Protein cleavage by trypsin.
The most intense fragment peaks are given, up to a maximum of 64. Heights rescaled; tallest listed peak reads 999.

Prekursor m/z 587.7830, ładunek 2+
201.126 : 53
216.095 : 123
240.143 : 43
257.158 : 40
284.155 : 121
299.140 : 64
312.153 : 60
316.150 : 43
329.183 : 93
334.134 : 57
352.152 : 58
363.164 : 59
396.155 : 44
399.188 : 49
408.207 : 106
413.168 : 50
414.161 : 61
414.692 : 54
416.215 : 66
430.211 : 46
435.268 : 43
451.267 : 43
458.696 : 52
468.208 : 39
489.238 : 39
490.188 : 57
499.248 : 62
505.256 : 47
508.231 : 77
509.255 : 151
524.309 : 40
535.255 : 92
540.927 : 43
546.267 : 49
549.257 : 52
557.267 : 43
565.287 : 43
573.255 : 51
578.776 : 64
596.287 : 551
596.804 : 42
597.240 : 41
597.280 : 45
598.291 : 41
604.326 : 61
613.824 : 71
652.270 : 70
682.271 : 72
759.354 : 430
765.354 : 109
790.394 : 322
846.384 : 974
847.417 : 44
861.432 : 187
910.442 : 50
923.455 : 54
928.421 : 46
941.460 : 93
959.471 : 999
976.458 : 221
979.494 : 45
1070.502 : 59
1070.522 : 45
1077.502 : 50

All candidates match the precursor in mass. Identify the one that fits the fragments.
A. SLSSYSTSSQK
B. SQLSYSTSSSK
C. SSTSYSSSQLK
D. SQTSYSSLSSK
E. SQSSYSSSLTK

The answer is SQLSYSTSSSK, option B. b and y ions matched: 1 for A, 9 for B, 0 for C, 2 for D and 2 for E.

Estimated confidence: 99%
Fragment annotation: 216.095 [b2], 312.153 [b3-NH3], 329.183 [b3], 352.152 [internal YST], 399.188 [b4-NH3], 408.207 [y4], 414.692 [y8-H2O 2+], 416.215 [b4], 509.255 [y5], 535.255 [y10-H2O 2+], 578.776 [parent-H2O 2+], 596.287 [y6], 759.354 [y7], 846.384 [y8], 941.460 [y9-H2O], 959.471 [y9], 1070.502 [y10-NH3]